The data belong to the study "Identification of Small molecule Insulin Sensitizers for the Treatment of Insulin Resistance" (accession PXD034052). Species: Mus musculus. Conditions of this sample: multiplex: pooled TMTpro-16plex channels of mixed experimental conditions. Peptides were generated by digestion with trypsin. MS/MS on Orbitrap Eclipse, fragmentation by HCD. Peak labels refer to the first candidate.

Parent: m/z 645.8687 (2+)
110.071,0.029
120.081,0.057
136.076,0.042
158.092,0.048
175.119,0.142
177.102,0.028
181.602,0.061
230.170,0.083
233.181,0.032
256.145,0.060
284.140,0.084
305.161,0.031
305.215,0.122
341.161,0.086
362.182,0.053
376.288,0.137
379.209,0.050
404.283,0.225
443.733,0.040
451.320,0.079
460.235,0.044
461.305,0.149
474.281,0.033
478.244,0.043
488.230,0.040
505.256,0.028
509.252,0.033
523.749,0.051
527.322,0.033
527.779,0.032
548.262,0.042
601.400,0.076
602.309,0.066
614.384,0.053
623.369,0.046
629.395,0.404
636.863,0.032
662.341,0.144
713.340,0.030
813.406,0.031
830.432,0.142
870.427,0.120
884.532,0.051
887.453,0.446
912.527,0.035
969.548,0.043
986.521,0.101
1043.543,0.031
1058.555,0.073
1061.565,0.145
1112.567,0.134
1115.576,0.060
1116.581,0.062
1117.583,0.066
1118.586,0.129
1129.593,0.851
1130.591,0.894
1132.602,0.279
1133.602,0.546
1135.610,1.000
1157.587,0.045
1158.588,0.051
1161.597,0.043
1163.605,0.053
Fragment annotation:
175.119: y_1 +R
379.209: y_3 +GF
662.341: y_5 +PW
830.432: y_7 +PA
887.453: y_8 +G
404.283: b_1 +[TMTpro]-V
461.305: b_2 +G
629.395: b_4 +PA
912.527: b_6 +PW
969.548: b_7 +G
158.092: y_1-NH3
305.161: y_2-NH3
362.182: y_3-NH3
548.262: y_4-NH3
813.406: y_7-NH3
870.427: y_8-NH3
376.288: a_1
601.400: a_4
884.532: a_6
636.863: precursor-H2O^2+
341.161: PWG internal
488.230: PWGF internal
509.252: PAPWG internal
120.081: immonium F
305.215: tag ion
Rank 1: [TMTpro]-VGPAPWGFR (0.99)
Modified residues: a TMTpro tag on the N-terminus
Chemical formula: C56[13C]7H92N14[15N]2O13
Monoisotopic mass: 1289.7205 Da
Mass error: +1.8 ppm
Intensity explained: 33%
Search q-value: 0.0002
Species: Mus musculus
Termini: one end was not made by the enzyme